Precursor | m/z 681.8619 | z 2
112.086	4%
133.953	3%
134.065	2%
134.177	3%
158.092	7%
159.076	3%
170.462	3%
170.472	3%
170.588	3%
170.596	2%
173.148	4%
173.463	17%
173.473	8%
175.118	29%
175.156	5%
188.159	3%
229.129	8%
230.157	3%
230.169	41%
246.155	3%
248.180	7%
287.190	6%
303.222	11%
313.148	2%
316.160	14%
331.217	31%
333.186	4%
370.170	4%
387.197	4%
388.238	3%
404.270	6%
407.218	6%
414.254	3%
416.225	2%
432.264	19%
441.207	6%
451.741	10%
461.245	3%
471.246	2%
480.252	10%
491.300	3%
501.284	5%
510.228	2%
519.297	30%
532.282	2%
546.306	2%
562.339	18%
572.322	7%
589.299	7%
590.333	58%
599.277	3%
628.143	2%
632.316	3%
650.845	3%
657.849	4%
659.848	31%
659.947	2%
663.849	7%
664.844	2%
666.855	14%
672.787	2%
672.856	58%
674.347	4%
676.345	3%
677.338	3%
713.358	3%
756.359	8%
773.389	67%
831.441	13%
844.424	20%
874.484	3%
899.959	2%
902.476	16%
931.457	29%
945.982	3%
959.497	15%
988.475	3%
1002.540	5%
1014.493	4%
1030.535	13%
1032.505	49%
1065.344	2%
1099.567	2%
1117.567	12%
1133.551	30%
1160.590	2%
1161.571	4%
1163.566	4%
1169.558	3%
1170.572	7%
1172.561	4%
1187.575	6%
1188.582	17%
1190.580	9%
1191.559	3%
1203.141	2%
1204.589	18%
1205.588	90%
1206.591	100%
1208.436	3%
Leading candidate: [+229.1629]-TTSAPSGAGASAR
Conf.: confident, 99%
Formula: C52[13C]4H96N17[15N]O21
Calculated monoisotopic mass: 1361.7102 Da
Matched intensity: 56%
Order not shown by the fragments: P5-S6
Identified fragments: {"y1 +R": 175.12, "y2 +A": 246.16, "y3 +S": 333.19, "y5 +GA": 461.25, "y6 +A": 532.28, "y7 +G": 589.30, "y9 +PS": 773.39, "y9++": 387.20, "y10 +A": 844.42, "y11 +S": 931.46, "y12 +T": 1032.51, "b1 +[+229.1629]-T": 331.22, "b2 +T": 432.26, "b3 +S": 519.30, "b4 +A": 590.33, "b7 +PSG": 831.44, "b8 +A": 902.48, "b9 +G": 959.50, "b10 +A": 1030.54, "b11 +S": 1117.57, "y1-NH3": 158.09, "y2-NH3": 229.13, "y3-NH3": 316.16, "y9-NH3": 756.36, "y12-H2O": 1014.49, "b2-H2O": 414.25, "b3-H2O": 501.28, "b4-H2O": 572.32, "a1": 303.22, "a2": 404.27, "a3": 491.30, "a4": 562.34, "a8": 874.48, "a10": 1002.54, "precursor-H2O++": 672.86, "internal-SA": 159.08, "internal-APSG": 313.15, "internal-PSGAG": 370.17, "internal-PSGAGA": 441.21, "imm. R-NH3": 112.09, "intact tag": 230.17}

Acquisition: Sample origin: Thermochaetoides thermophila. The sample: strain: CGMCC 3.17990; material: mycelium; medium: CCM medium; time: 3 days growth; temperature: 30, 50 and 55 °C mixed in one TMT set; fraction: 4. Cleaved with trypsin. The fragmentation method was HCD, and the measurements were made on Q Exactive Plus.